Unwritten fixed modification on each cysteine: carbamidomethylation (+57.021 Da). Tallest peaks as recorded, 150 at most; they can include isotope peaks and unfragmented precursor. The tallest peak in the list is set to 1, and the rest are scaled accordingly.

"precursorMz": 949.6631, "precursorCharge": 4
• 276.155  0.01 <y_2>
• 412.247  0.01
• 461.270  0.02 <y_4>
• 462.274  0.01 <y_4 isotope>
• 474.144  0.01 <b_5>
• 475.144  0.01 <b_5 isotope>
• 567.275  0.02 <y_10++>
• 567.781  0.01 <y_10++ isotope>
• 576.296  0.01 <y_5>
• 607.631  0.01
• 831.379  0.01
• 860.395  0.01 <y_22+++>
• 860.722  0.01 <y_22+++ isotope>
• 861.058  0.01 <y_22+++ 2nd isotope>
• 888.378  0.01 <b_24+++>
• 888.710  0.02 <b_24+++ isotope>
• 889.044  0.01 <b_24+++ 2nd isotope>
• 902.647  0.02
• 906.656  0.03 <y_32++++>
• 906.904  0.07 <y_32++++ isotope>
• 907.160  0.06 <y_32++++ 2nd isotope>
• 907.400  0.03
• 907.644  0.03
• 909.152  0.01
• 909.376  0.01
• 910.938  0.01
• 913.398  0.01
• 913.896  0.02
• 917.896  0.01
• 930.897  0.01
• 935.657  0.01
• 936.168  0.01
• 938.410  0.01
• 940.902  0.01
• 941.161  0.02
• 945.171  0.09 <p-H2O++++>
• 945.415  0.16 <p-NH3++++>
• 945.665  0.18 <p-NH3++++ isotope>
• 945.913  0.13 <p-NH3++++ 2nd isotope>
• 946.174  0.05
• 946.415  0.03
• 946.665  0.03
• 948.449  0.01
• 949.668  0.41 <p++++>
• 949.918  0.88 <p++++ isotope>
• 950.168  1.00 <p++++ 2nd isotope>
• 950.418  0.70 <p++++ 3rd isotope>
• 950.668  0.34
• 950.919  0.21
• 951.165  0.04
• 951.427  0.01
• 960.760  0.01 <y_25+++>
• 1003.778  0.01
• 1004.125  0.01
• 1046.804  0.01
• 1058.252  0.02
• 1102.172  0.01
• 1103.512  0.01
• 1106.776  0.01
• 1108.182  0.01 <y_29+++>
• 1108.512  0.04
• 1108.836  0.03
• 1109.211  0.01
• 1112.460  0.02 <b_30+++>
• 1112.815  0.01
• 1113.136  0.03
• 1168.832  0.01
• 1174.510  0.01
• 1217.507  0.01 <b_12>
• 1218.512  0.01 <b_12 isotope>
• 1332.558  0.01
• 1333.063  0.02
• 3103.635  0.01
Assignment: GN(+0.98)GEDGKEKGEDEKEEEDRKETGDGKENEDGKEK
How sure: about even

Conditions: Material from Homo sapiens was analysed. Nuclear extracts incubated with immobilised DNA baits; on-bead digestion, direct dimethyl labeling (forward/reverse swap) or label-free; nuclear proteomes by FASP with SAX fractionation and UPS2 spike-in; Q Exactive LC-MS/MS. The sample: strain: K562; treatment: none (nuclear proteome); extract: nuclear extract, FASP digest; method: label-free, SAX fractionation; fraction: SAX pH 3. Enzyme: trypsin. The peptide ions were fragmented by HCD.